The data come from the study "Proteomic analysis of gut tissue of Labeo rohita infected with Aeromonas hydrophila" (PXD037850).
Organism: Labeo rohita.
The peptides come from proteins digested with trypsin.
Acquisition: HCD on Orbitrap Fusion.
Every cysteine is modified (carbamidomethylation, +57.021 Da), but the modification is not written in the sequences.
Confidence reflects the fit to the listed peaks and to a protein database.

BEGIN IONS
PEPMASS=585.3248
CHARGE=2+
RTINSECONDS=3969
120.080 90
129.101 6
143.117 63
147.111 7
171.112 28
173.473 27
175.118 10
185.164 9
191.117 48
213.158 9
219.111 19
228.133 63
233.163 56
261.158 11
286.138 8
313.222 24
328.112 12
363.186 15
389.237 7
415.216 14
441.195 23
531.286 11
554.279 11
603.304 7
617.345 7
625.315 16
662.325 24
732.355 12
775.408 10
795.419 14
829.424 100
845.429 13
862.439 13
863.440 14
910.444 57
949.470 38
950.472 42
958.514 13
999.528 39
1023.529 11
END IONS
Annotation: {"y1": 147.111, "y3": 389.237, "y5": 617.345, "y7": 829.424, "y7²⁺": 415.216, "y9": 999.528, "b2": 171.112, "b3": 228.133, "b10": 1023.529, "y1-H2O": 129.101, "a2": 143.117, "int PDD": 328.112, "int LPDD": 441.195, "int PDDLI": 554.279}
Proposed sequence: AVGLPDDLIEK
Probability correct: 99%
Explained intensity: 39%
Organism: Labeo rohita
Observed mass: 1168.635 Da
Order not fixed by the main ion series: A1-V2, P5-D6, D7-L8, I9-E10
Probably mixed in: AFSSLMNLER/2 at m/z 584.30, with y1 175.118, b2 219.111, y4 531.286, y5 662.325, y6 775.408, y7 862.439, y8 949.470